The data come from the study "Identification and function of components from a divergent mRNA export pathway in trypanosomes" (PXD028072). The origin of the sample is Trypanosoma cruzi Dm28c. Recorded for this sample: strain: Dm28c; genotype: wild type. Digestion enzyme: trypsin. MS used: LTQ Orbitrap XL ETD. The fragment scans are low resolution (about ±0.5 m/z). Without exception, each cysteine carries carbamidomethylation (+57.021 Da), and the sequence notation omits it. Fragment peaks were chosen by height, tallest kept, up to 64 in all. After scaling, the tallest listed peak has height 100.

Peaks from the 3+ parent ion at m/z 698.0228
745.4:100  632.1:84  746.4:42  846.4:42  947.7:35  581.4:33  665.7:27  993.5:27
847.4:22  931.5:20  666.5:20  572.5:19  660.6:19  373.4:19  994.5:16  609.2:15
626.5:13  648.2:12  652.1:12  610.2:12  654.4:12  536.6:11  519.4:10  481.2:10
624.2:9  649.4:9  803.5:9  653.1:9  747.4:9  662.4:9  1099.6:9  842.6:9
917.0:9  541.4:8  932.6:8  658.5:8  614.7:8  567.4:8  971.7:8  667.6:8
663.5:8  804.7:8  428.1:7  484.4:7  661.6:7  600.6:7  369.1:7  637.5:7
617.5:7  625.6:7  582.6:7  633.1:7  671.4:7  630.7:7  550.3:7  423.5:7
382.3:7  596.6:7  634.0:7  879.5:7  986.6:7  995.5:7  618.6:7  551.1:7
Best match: LKELFGDQPAFTPENMVR, probability 90%
Modifications: none; Elemental formula: C94H146N24O28S; Calculated monoisotopic mass: 2091.0459 Da; Bonds covered: 8 of 17; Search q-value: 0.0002; Protein: Thermostable carboxypeptidase 1 (TCDM_03978, V5BMG6); Position in protein: 207-224; Neutral mass: 2091.047 Da; Order not shown by the fragments: L1-L4, F5-D7, P9-A10, N15-R18
Explained peaks: 519.4 [y(4)+]; 648.2 [y(5)+]; 745.4 [y(6)+]; 373.4 [y(6)++]; 846.4 [y(7)+]; 993.5 [y(8)+]; 581.4 [y(10)++]; 484.4 [b(4)+]; 803.5 [b(7)+]; 931.5 [b(8)+]; 1099.6 [b(10)+]; 550.3 [b(10)++]; 624.2 [b(11)++]; 572.5 [y(10)-H2O++]; 917.0 [y(16)-H2O++]; 671.4 [b(6)-NH3+]; 541.4 [b(10)-H2O++]; 746.4 [y(6)+ iso1]; 847.4 [y(7)+ iso1]; 932.6 [b(8)+ iso1]; 994.5 [y(8)+ iso1]